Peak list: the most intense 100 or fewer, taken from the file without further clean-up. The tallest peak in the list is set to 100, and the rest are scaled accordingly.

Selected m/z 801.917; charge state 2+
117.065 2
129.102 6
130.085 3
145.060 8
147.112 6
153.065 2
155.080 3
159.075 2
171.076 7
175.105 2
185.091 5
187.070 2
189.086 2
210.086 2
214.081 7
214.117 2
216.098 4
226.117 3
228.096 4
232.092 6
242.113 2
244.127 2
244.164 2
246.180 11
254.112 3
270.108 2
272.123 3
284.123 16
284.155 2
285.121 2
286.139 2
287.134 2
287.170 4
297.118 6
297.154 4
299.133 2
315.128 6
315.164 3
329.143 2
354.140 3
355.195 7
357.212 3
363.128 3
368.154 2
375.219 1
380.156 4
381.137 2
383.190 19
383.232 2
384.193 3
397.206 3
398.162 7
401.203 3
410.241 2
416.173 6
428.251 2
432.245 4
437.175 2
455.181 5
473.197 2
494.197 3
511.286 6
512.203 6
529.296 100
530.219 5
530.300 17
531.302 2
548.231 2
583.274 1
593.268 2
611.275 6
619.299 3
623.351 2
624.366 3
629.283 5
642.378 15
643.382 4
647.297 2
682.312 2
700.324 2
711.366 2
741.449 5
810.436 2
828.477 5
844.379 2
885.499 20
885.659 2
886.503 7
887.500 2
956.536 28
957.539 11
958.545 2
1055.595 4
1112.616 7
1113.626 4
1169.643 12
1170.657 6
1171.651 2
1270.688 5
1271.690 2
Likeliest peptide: SGSTTGGVAGSVLPGEVK - high
Monoisotopic mass: 1601.8261 Da | Share of listed intensity explained: 78% | Bonds covered: 16 of 17 | Organism: Nitrospira moscoviensis | Measured neutral mass: 1601.819 Da | Peptide ends: one end was not made by the enzyme
Interpreted peaks: a2 (117.065) | y1-H2O (129.102) | y1-NH3 (130.085) | b2 (145.060) | y1 (147.112) | PG internal (155.080) | TG internal (159.075) | ST-H2O internal (171.076) | GE internal (187.070) | ST internal (189.086) | b3-H2O (214.081) | GGV internal (214.117) | TGG internal (216.098) | GSV-H2O internal (226.117) | b3 (232.092) | GSV internal (244.127) | y2 (246.180) | PGE internal (284.123) | GEV internal (286.139) | b4-H2O (315.128) | TGGV internal (315.164) | y3-H2O (357.212) | y3 (375.219) | PGEV internal (383.190) | PGEV internal iso1 (384.193) | LPGE internal (397.206) | b5-H2O (416.173) | y4 (432.245) | b6-H2O (473.197) | y5-H2O (511.286) | y5 (529.296) | b7-H2O (530.219) | y5 iso1 (530.300) | y5 iso2 (531.302) | b7 (548.231) | a8 (619.299) | y6-H2O (624.366) | b8-H2O (629.283) | y6 (642.378) | y6 iso1 (643.382) | b8 (647.297) | b9-H2O (700.324) | y7 (741.449) | y8 (828.477) | b11-H2O (844.379) | y9 (885.499) | y9 iso1 (886.503) | y9 iso2 (887.500) | y10 (956.536) | y10 iso1 (957.539) | y10 iso2 (958.545) | y11 (1055.595) | y12 (1112.616) | y12 iso1 (1113.626) | y13 (1169.643) | y13 iso1 (1170.657) | y13 iso2 (1171.651) | y14 (1270.688) | y14 iso1 (1271.690)

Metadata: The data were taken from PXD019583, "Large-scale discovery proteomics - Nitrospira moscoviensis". Origin (species): Nitrospira moscoviensis. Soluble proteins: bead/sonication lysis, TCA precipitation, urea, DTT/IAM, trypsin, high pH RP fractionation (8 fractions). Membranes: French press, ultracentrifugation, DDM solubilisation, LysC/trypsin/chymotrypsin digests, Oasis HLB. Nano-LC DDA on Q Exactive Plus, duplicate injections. Protease for the digest: trypsin.